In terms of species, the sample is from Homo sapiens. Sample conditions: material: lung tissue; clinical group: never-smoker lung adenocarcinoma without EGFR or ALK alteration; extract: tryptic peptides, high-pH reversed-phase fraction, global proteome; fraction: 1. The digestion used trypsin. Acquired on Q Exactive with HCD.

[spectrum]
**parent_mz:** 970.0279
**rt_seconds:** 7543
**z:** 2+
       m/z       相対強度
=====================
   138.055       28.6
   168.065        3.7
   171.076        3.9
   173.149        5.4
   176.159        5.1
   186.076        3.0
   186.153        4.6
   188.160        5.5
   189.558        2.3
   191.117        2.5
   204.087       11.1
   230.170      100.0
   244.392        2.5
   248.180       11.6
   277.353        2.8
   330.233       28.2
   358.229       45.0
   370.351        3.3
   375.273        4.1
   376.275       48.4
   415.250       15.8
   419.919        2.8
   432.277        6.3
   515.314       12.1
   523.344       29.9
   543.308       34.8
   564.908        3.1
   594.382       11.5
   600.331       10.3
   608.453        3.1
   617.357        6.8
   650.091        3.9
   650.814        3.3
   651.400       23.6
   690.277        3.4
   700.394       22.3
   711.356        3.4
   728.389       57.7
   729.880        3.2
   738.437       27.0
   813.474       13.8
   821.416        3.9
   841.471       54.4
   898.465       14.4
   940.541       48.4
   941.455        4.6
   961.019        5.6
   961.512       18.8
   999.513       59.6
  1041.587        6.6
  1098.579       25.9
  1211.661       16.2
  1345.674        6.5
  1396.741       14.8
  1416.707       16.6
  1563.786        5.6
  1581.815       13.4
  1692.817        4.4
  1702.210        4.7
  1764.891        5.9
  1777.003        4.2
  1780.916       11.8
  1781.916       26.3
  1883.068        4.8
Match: [+229.1629]-QGQGQLVTC[+57.0215]SGAFK[+229.1629] (confidence 99%)
Modified residues: a TMT 6/10/11-plex tag on the N-terminus, carbamidomethylation on C9 and a TMT 6/10/11-plex tag on K14; Molecular formula: C78[13C]8H141N21[15N]2O25S; Calculated monoisotopic mass: 1938.0399 Da; Explained intensity: 79%; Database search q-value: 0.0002; Protein match: DNA damage-binding protein 1 (DDB1, Q16531); Residues: 370-383; Species: Homo sapiens; Stretches of unproven order: none
Peak identities: cleaved tag = 230.17; a1 = 330.23; b1 = 358.23; y1 = 376.28; b2 = 415.25; a3 = 515.31; y2 = 523.34; b3 = 543.31; y3 = 594.38; b4 = 600.33; y4 = 651.40; a5 = 700.39; b5-NH3 = 711.36; b5 = 728.39; y5 = 738.44; a6 = 813.47; b6 = 841.47; y6 = 898.47; b7 = 940.54; prec-H2O++ = 961.02; prec-NH3++ = 961.51; y7 = 999.51; b8 = 1041.59; y8 = 1098.58; y9 = 1211.66; b11 = 1345.67; y11 = 1396.74; b12 = 1416.71; b13 = 1563.79; y13 = 1581.82